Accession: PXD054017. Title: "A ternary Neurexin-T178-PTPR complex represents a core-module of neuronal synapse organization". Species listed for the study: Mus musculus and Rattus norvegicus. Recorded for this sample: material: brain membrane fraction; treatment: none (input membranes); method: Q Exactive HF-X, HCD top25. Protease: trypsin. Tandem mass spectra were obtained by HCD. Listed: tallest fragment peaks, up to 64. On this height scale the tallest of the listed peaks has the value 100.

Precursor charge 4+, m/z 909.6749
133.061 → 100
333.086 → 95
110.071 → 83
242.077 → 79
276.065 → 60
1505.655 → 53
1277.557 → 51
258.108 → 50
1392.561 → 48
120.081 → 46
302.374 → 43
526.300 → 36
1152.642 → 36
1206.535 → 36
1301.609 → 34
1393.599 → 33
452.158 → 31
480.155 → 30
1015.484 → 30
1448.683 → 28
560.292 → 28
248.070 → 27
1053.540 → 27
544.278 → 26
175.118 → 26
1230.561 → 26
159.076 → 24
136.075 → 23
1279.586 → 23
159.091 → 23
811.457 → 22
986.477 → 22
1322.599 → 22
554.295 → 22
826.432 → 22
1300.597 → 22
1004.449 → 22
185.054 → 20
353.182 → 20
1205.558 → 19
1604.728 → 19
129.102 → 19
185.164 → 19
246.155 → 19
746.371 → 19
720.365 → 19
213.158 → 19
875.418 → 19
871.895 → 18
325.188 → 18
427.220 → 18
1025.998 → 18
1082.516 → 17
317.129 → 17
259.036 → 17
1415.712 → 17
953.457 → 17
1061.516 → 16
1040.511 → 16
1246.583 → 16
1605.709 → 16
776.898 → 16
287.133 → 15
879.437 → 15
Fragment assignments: 175.118 (y1); 246.155 (y2); 560.292 (y4); 746.371 (y5); 875.418 (y6); 1004.449 (y7); 1206.535 (y9); 1277.557 (y10); 1392.561 (y11); 1505.655 (y12); 1604.728 (y13); 1205.558 (y20++); 1322.599 (y22++); 276.065 (b2); 333.086 (b3); 480.155 (b4); 1025.998 (y17-H2O++); 248.070 (a2); 452.158 (a4); 159.076 (int AS); 185.164 (int VL-CO); 213.158 (int VL); 287.133 (int SQA); 110.071 (immonium H); 120.081 (immonium F); 159.091 (immonium W); 1605.709 (y13 iso1)
Assignment: DC(cam)GFLSQALSFHFGDVLHVIDASDEEWWQAR - confident
Modified residues: carbamidomethylation on C2 | Elemental formula: C164H231N43O50S | Precursor mass error: +3.6 ppm | Organism: Mus musculus | Precursor neutral mass: 3634.670 Da | Order not shown by the fragments: D1-C2, L5-L9, S10-F11, H12-H18, S23-D24, W28-Q29